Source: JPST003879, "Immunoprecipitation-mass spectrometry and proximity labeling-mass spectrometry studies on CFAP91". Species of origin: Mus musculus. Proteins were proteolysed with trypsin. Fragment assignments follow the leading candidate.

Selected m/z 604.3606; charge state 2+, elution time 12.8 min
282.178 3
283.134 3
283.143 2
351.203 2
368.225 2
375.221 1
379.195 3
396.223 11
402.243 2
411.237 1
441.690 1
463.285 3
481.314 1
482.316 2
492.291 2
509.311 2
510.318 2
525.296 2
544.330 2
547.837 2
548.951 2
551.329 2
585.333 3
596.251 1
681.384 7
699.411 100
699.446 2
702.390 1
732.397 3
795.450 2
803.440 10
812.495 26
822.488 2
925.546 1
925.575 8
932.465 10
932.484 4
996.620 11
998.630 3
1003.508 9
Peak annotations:
y4: 402.24
y7 +PLS: 699.41
y8 +L: 812.50
y9 +L: 925.58
y10 +A: 996.62
b3 +(+57.02)-GPA: 283.14
b4 +L: 396.22
b5 +L: 509.31
y6-17: 585.33
a4: 368.23
a5: 481.31
internal PAL: 282.18
Best candidate: (+57.02)-GPALLPLSAGVR
Probability correct: 35%
Could also be: nothing close